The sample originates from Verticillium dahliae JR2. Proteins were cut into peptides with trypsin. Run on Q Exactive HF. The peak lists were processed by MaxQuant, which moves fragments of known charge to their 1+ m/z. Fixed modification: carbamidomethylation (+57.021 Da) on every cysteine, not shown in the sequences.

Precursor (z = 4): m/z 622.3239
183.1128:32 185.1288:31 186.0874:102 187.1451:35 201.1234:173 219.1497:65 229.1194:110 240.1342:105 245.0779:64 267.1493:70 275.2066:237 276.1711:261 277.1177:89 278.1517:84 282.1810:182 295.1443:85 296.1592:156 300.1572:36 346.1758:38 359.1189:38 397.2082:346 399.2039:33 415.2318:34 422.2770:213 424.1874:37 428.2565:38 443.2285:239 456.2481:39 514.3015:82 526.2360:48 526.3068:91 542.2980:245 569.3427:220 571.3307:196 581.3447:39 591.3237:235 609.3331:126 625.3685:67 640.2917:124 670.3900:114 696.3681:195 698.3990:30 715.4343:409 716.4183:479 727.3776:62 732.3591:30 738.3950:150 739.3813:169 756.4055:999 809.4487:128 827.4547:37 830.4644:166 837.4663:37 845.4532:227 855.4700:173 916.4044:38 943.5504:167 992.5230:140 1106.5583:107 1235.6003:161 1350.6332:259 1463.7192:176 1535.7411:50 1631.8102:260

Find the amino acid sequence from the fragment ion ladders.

The uncharged mass of the precursor at m/z 622.3239 (4+) is 2485.266 Da.

The y ladder begins at 19.018 (water plus a proton) and is read from the C-terminus:
y2 275.2066: +256.1888 = perhaps K + K
y3 422.2770: +147.0704 = F
y4 569.3427: +147.0657 = F
y5 716.4183: +147.0756 = F
y6 845.4532: +129.0349 = E
y7 992.5230: +147.0698 = F
y8 1106.5583: +114.0353 = N
y9 1235.6003: +129.0420 = E
y10 1350.6332: +115.0329 = D
y11 1463.7192: +113.0860 = L/I
y13 1631.8102: +168.0910 = a gap consistent with A + P
Delta mass, final y ion to intact peptide (MH+): 854.46 = an unresolved gap

b-ion ladder, read starting at the N-terminus, from a single proton (1.007):
b2 186.0874: +185.0801 = a gap consistent with A + N, or G + Q
b ion 609.3331: +423.2457 = an unresolved gap
b ion 756.4055: +147.0724 = F
b ion 855.4700: +99.0645 = V

Sequence with mass gaps: (185.0801 Da)(423.2457 Da)FV(168.0910 Da)LDENFEFFF(256.1888 Da). Each L may be isoleucine.

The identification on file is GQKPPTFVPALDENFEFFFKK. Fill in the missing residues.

Gap 185.0801 -> GQ (185.080)
Gap 423.2457 -> KPPT (423.248)
Gap 168.0910 -> PA (168.090)
Gap 256.1888 -> KK (256.190)
The peptide's calculated mass is 2485.268 Da.

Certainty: 99%
Peaks accounted for: 275.21 (y2 +KK), 422.28 (y3 +F), 569.34 (y4 +F), 716.42 (y5 +F), 845.45 (y6 +E), 992.52 (y7 +F), 1106.56 (y8 +N), 1235.60 (y9 +E), 1350.63 (y10 +D), 1463.72 (y11 +L), 732.36 (y11²⁺), 1631.81 (y13 +PA), 186.09 (b2 +GQ), 609.33 (b6), 756.41 (b7 +F), 855.47 (b8 +V), 827.45 (y6-H2O), 591.32 (b6-H2O), 738.40 (b7-H2O), 739.38 (b7-NH3), 837.47 (b8-H2O), 185.13 (AL internal), 201.12 (LD-CO internal), 229.12 (LD internal), 245.08 (DE internal), 267.15 (FF-CO internal), 276.17 (FK internal), 277.12 (FE internal), 278.15 (PPT-H2O internal), 282.18 (PAL internal), 295.14 (FF internal), 296.16 (PPT internal), 300.16 (ALD internal), 346.18 (PTF internal), 359.12 (DEN internal), 397.21 (PALD internal), 415.23 (FVPA internal), 424.19 (FEF internal), 443.23 (PPTF internal), 542.30 (PPTFV internal), 640.29 (PALDEN internal)